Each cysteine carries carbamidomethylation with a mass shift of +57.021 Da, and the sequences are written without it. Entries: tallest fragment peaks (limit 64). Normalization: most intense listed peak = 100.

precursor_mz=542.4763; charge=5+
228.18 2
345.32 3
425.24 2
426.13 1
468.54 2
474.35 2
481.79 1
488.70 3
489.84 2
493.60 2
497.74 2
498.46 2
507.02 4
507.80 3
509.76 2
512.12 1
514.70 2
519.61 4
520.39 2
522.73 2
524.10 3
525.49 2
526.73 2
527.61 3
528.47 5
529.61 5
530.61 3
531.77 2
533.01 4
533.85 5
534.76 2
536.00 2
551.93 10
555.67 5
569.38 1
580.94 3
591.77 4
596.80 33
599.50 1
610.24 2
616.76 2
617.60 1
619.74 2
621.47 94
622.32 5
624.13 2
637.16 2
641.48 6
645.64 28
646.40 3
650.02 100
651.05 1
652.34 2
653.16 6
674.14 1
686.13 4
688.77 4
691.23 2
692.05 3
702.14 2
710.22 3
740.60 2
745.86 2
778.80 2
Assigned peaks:
m/z 345.32: y(3) +LRG
m/z 474.35: y(4) +E
m/z 551.93: y(14)+++
m/z 228.18: b(2) +LN
m/z 645.64: y(11)++ or b(11)++
Candidate: LNVYRGSEHPHEAQKPEVYELRG (confidence 99%)
Formula: C119H182N36O37
Calculated mass: 2707.3467 Da
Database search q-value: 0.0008
Source protein: Large ribosomal subunit protein uL13 (rplM, P70974)
Neutral mass: 2707.345 Da

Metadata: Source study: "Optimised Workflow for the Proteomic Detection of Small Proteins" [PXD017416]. The analysed material came from Bacillus subtilis subsp. subtilis str. 168. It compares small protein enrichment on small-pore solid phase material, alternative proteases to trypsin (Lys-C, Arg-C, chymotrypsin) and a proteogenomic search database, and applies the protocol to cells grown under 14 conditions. The sample: strain: 168 trp+; material: cells (intracellular proteins); extract: Lys-C digest; method: LTQ Orbitrap Elite, CID. Protease used: trypsin. Fragmentation was done with CID. Expect fragment mass errors of up to 0.5 m/z.